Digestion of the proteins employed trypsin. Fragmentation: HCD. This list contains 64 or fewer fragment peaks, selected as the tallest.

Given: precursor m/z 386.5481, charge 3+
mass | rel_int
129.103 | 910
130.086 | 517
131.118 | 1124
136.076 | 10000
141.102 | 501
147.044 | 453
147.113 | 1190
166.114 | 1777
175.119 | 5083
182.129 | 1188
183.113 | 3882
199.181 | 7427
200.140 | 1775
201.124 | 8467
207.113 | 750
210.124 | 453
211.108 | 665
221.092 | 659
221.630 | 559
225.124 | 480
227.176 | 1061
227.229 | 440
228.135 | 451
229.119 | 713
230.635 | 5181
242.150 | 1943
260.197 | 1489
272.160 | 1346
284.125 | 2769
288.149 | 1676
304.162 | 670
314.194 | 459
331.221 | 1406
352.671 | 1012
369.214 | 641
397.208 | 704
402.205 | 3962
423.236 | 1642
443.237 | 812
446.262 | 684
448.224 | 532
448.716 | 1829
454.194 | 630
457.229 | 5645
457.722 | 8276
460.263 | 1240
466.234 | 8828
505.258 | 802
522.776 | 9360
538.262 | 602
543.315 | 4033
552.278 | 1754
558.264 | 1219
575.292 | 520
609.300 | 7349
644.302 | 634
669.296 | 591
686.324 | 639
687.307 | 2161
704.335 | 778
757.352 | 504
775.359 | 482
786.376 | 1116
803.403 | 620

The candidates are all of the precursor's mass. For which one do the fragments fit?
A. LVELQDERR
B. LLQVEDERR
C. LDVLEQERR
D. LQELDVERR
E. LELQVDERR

Choose B, LLQVEDERR.

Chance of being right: 99%
Annotation: y8^2+ (522.776) | y7^2+ (466.234) | internal-VE-28 (201.124) | y7-17^2+ (457.722) | a2 (199.181) | y7-18^2+ (457.229) | y3^2+ (230.635) | y1 (175.119) | y6^2+ (402.205) | y5-17 (687.307) | internal-LQ (242.150) | y2^2+ (166.114) | internal-QV-28 (200.140) | y4^2+ (288.149) | y2 (331.221) | y3 (460.263) | y4-17 (558.264) | y6-17 (786.376) | b2 (227.176) | y5^2+ (352.671) | y3-17 (443.237) | y5 (704.335) | internal-VE (229.119) | internal-VE-18 (211.108) | y5-18 (686.324) | y6 (803.403) | y3-18^2+ (221.630) | y4 (575.292) | y2-17 (314.194) | internal-QV (228.135)